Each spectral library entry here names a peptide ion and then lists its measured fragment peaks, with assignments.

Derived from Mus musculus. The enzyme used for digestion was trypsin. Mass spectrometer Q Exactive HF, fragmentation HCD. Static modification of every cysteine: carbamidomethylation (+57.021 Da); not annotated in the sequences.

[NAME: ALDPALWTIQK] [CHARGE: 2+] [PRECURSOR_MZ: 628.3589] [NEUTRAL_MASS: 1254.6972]
110.072: 0.10
115.087: 0.03
120.081: 0.17
129.066: 0.03
129.103: 0.24 (y1-H2O+)
130.065: 0.03
130.087: 0.12 (y1-NH3+)
136.076: 0.13
141.102: 0.24
147.113: 0.15 (y1+)
157.134: 1.00 (a2+)
158.092: 0.03
159.092: 0.10 (imm(W))
167.082: 0.03
169.097: 0.39
175.119: 0.11
183.113: 0.03
183.150: 0.08
185.092: 0.13
185.129: 0.40 (b2+)
186.124: 0.04
187.144: 0.12
195.076: 0.03
199.108: 0.03
201.124: 0.03
204.135: 0.04
211.144: 0.09
213.087: 0.21
215.139: 0.07
222.124: 0.03
226.155: 0.03
229.119: 0.13
233.128: 0.03
237.124: 0.03
239.151: 0.06
240.135: 0.09
242.150: 0.07
244.166: 0.10
253.097: 0.02
257.161: 0.17 (y2-H2O+)
258.145: 0.25 (y2-NH3+)
260.140: 0.02
266.114: 0.06
270.124: 0.07
275.172: 0.19 (y2+)
282.181: 0.25 (int. PAL)
284.124: 0.27 (int. DPA)
288.135: 0.06
300.155: 0.11 (b3+)
300.171: 0.07
303.309: 0.03
319.161: 0.03
341.219: 0.04
342.130: 0.06
343.198: 0.04 (int. TIQ)
353.218: 0.05
365.218: 0.03
369.213: 0.03 (a4+)
383.208: 0.11 (int. LWT-H2O)
385.220: 0.02
388.256: 0.14 (y3+)
397.208: 0.11 (b4+)
401.218: 0.09 (int. LWT)
422.240: 0.03
424.271: 0.04
425.240: 0.04
440.267: 0.08
443.177: 0.03
454.245: 0.04
468.264: 0.06 (int. PALW)
472.255: 0.03 (int. ALWT)
478.304: 0.05
478.782: 0.03 (y8++)
480.246: 0.03
489.304: 0.30 (y4+)
496.292: 0.03
529.277: 0.02 (int. WTIQ)
541.314: 0.03
551.299: 0.16
567.329: 0.04
569.309: 0.11 (int. PALWT)
583.288: 0.04
606.240: 0.03
657.373: 0.03 (y5-H2O+)
658.357: 0.03 (y5-NH3+)
664.381: 0.07
666.327: 0.05
675.383: 0.30 (y5+)
684.335: 0.06
691.335: 0.04
719.330: 0.05
779.410: 0.04
788.468: 0.19 (y6+)
804.418: 0.03
832.415: 0.02
833.416: 0.03
859.504: 0.18 (y7+)
905.468: 0.02
956.558: 0.18 (y8+)
1071.583: 0.04 (y9+)
Confidence: 99%

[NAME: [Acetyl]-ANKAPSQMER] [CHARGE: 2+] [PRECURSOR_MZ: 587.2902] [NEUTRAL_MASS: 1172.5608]
110.072: 0.07
112.088: 0.02 (imm(R-NH3))
114.055: 0.04 (b1+)
115.087: 0.03
116.071: 0.02
129.103: 0.40
129.106: 0.01
130.087: 0.04
130.098: 0.01
132.077: 0.02
136.076: 0.01
141.103: 0.03
143.118: 0.01
147.113: 0.06
155.118: 0.05
157.109: 0.01 (y1-H2O+)
158.093: 0.05 (y1-NH3+)
169.097: 0.03
173.129: 0.01
175.119: 0.42 (y1+)
182.129: 0.02
183.113: 0.01
184.109: 0.01
185.093: 0.01
185.165: 0.02
186.124: 0.02
198.124: 0.02
201.124: 0.01
208.108: 0.03
209.092: 0.06
209.788: 0.02
210.088: 0.01 (b2-H2O+)
212.103: 0.02
213.160: 0.01
225.124: 0.02
226.119: 0.34
227.067: 0.01
228.098: 0.04 (b2+)
228.135: 0.02
229.130: 0.02
230.114: 0.01
240.135: 0.02
242.150: 0.03
243.145: 0.07
244.094: 0.01
244.166: 0.05
255.109: 0.01
255.145: 0.01
258.145: 0.02
260.198: 0.01
262.119: 0.02
272.136: 0.03
272.172: 0.02
279.146: 0.02
283.177: 0.02
287.135: 0.02 (y2-NH3+)
295.140: 0.02 (int. PSQ-H2O)
296.172: 0.02
297.156: 0.03 (b6-H2O++)
301.187: 0.01
302.190: 0.01
303.309: 0.02
304.162: 0.02 (y2+)
313.151: 0.05 (int. PSQ)
313.188: 0.02
314.183: 0.03 (int. NKA)
325.199: 0.04
326.183: 0.10
338.183: 0.03 (b3-H2O+)
339.167: 0.06 (b3-NH3+)
341.219: 0.03
343.209: 1.00
347.193: 0.02
356.193: 0.01 (b3+)
358.208: 0.01
359.169: 0.01
359.192: 0.02
368.193: 0.01
374.177: 0.01 (y6++)
382.210: 0.02
392.193: 0.02
399.236: 0.01 (a4+)
409.220: 0.12 (b4-H2O+)
410.204: 0.06 (b4-NH3+)
427.230: 0.10 (b4+)
458.237: 0.04
461.273: 0.01
559.284: 0.02
569.270: 0.02
570.248: 0.02
573.235: 0.01 (int. PSQME)
650.293: 0.02 (y5+)
687.311: 0.01
729.335: 0.04 (y6-H2O+)
730.323: 0.04 (y6-NH3+)
747.347: 0.77 (y6+)
753.402: 0.01
801.354: 0.02 (y7-NH3+)
818.384: 0.30 (y7+)
946.481: 0.04 (y8+)
Confidence: 99%

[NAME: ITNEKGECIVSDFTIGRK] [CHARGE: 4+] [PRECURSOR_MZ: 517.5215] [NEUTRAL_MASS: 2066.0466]
110.072: 0.15
115.087: 0.10
116.071: 0.05
120.081: 1.00 (imm(F))
129.066: 0.07
129.103: 0.70 (y1-H2O+)
130.087: 0.27 (y1-NH3+)
133.043: 0.09 (imm(C(cam)))
136.076: 0.25
141.066: 0.05
141.102: 0.05
142.123: 0.18
143.118: 0.05
147.113: 0.26 (y1+)
155.118: 0.05
158.093: 0.06
169.134: 0.05
171.149: 0.05
173.129: 0.08
175.119: 0.20
183.113: 0.07
185.165: 0.14
187.108: 0.04
187.144: 0.26 (a2+)
196.145: 0.51
197.129: 0.07 (b2-H2O+)
198.124: 0.04
199.071: 0.04
201.123: 0.05
212.103: 0.05
213.087: 0.07
213.160: 0.06
215.139: 0.11 (b2+)
216.098: 0.11
219.149: 0.05
221.128: 0.04
224.139: 0.12
226.082: 0.04
226.119: 0.20
228.135: 0.08
232.141: 0.12
235.108: 0.05
240.134: 0.09
246.127: 0.07
246.181: 0.09
249.123: 0.06
258.145: 0.10
302.136: 0.04 (int. VSD)
303.306: 0.06
306.159: 0.07
345.140: 0.05 (int. TNE)
345.225: 0.12
347.102: 0.10 (int. GEC)
355.161: 0.12
360.236: 0.20 (y3+)
371.207: 0.05
406.186: 0.05
446.272: 0.11
473.320: 0.22 (y4+)
475.197: 0.04 (int. KGEC)
485.252: 0.05
502.335: 0.08
507.235: 0.08
542.273: 0.05
551.320: 0.09
558.249: 0.07
574.368: 0.31 (y5+)
588.281: 0.05
593.341: 0.10
594.266: 0.18
625.310: 0.18
627.272: 0.04
643.323: 0.16
659.297: 0.10
665.361: 0.05
695.315: 0.15
703.423: 0.06 (y6-H2O+)
718.285: 0.13
721.438: 0.27 (y6+)
728.320: 0.06
746.359: 0.04
762.394: 0.05
772.382: 0.11 (b7+)
777.461: 0.06
790.389: 0.20
795.402: 0.18
812.431: 0.20
819.334: 0.12
822.467: 0.17
831.366: 0.05
836.463: 0.15 (y7+)
889.460: 0.06
894.468: 0.05
905.481: 0.05 (y8-H2O+)
907.468: 0.04
923.431: 0.04
923.496: 0.51 (y8+)
932.413: 0.07 (b8+)
1022.564: 0.19 (y9+)
1082.599: 0.04
Confidence: 99%

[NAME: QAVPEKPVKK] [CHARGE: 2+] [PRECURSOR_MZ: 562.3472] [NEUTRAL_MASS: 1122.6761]
110.061: 0.02
110.072: 0.42
127.087: 0.05
129.066: 0.03
129.103: 0.87 (y1-H2O+)
130.087: 0.19 (y1-NH3+)
147.113: 0.23 (y1+)
154.098: 0.25
155.082: 0.31
155.093: 0.14
158.093: 0.03
169.134: 0.11 (int. VP-CO)
172.108: 0.33 (a2+)
175.119: 0.10
182.093: 0.61 (b2-H2O+)
183.077: 0.14 (b2-NH3+)
186.124: 0.04
197.129: 0.17 (int. VP)
199.108: 0.12 (int. PE-CO)
200.103: 0.53 (b2+)
212.103: 0.03
221.104: 0.02
227.103: 0.25 (int. PE)
228.171: 0.04 (int. VK)
230.150: 0.03 (int. EK-CO)
236.140: 0.13
240.135: 0.11 (int. EK-H2O)
248.115: 0.02
249.098: 0.11
253.166: 0.03
254.150: 0.07
257.198: 0.09 (y2-H2O+)
258.145: 0.04 (int. EK)
258.182: 0.03 (y2-NH3+)
266.125: 0.12
268.130: 0.03
269.125: 0.02
275.208: 0.19 (y2+)
281.161: 0.28 (b3-H2O+)
282.145: 0.26 (b3-NH3+)
285.156: 0.02
287.172: 0.06
288.138: 0.03
299.172: 0.43 (b3+)
304.162: 0.06
307.213: 0.04
323.172: 0.02
325.224: 0.40 (int. KPV)
326.171: 0.02 (int. VPE)
332.193: 0.04
337.188: 0.05 (int. PEK-H2O)
340.211: 0.03
343.234: 0.06
355.198: 0.30 (int. PEK)
374.277: 0.02 (y3+)
380.193: 0.03
383.193: 0.04
398.204: 0.02
404.258: 0.03 (y7-H2O++)
413.264: 0.18 (y7++)
416.198: 0.02
437.215: 0.03
452.251: 0.04 (int. PEKP)
453.319: 0.17 (y4-H2O+)
454.267: 0.07 (int. VPEK)
455.225: 0.03
471.330: 0.71 (y4+)
472.251: 0.04
507.257: 0.02 (b5-H2O+)
523.324: 0.02
533.309: 0.03
544.238: 0.03
551.320: 0.21 (int. PEKPV)
553.255: 0.02
553.342: 0.07 (precursor-H2O++)
553.836: 0.04 (precursor-NH3++)
571.321: 0.03
581.414: 0.05
582.363: 0.02
599.425: 0.28 (y5+)
601.313: 0.03
635.353: 0.04 (b6-H2O+)
647.312: 0.03
650.388: 0.03
679.415: 0.15 (int. PEKPVK)
697.425: 0.11
710.458: 0.03 (y6-H2O+)
712.345: 0.03
728.468: 0.09 (y6+)
775.371: 0.03
778.482: 0.02
789.500: 0.02
807.510: 0.07 (y7-H2O+)
825.521: 1.00 (y7+)
831.474: 0.02 (b8-H2O+)
858.451: 0.06
924.590: 0.15 (y8+)
969.487: 0.03
986.510: 0.02
995.627: 0.03 (y9+)
Confidence: 99%